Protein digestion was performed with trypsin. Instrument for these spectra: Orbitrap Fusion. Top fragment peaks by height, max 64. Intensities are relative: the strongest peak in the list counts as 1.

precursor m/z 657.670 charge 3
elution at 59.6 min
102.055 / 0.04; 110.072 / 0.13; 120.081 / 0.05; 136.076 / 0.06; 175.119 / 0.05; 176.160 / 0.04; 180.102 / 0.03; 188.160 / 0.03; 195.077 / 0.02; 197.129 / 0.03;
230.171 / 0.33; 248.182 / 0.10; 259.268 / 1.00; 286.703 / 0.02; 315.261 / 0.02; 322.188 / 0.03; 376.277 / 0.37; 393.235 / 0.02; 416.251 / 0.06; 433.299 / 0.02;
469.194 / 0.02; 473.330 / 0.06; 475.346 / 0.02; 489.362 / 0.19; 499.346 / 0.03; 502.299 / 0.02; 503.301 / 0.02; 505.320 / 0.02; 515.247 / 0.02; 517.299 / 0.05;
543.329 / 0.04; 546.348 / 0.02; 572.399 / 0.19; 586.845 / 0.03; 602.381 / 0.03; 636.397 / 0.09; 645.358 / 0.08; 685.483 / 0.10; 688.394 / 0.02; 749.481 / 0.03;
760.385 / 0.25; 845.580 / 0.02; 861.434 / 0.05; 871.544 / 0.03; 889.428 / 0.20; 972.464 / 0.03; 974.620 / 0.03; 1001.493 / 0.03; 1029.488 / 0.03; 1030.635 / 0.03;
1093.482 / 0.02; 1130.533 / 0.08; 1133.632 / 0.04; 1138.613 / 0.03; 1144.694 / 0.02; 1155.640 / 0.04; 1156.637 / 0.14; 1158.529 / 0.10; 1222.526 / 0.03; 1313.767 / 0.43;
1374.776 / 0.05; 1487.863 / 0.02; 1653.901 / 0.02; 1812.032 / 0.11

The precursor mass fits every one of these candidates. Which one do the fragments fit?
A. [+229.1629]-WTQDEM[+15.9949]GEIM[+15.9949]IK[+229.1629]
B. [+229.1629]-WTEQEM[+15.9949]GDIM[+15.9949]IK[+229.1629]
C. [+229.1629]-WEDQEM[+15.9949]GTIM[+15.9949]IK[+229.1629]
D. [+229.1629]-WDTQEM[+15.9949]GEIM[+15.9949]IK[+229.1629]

Best fit: A
Match counts for b and y ions: 11 for A, 7 for B, 6 for C and 9 for D.

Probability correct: 99%
What each peak is:
376.28: y(1)
489.36: y(2)
636.40: y(3)
749.48: y(4)
416.25: b(1)
517.30: b(2)
645.36: b(3)
760.39: b(4)
889.43: b(5)
1093.48: b(7)
1222.53: b(8)
572.40: y(3)-CH4SO
685.48: y(4)-CH4SO
871.54: y(6)-CH4SO
972.46: b(6)-CH4SO
1029.49: b(7)-CH4SO
1158.53: b(8)-CH4SO
861.43: a(5)
102.06: imm. E
230.17: whole tag